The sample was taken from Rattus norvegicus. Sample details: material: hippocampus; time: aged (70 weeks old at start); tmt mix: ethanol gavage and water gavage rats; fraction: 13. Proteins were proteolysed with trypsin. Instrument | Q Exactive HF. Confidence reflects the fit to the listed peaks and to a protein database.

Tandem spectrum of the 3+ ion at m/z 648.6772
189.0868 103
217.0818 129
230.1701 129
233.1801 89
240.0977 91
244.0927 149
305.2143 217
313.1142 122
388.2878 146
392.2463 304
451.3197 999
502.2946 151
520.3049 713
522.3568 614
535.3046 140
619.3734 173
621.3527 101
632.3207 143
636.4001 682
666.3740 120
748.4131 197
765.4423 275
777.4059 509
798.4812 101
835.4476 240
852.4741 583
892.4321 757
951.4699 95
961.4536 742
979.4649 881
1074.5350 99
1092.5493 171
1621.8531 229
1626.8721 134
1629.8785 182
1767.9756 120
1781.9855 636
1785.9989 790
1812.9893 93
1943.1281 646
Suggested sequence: (+304.21)-SQEQDSLSENAK(+304.21) - 99%
Elemental formula: C68[13C]14H136N18[15N]4O31
Matched intensity: 71%
Bonds covered: 10 of 11
Protein match: Golgin B1 (Golgb1, G3V6A8)
Species: Rattus norvegicus
Precursor neutral mass: 1943.010 Da
Annotated peaks: 451.32 y1, 979.46 b6, 892.43 b5, 961.45 b6-H2O, 520.30 b2, 636.40 y3, 522.36 y2, 852.47 y5, 777.41 b4, 392.25 b1, 765.44 y4, 835.45 y5-NH3, 305.21 whole tag, 748.41 y4-NH3, 619.37 y3-NH3, 1092.55 b7, 502.29 b2-H2O, 244.09 int QD, 632.32 b3-NH3, 217.08 int SE, 189.09 int SE-CO, 621.35 a3, 1074.54 b7-H2O, 951.47 a6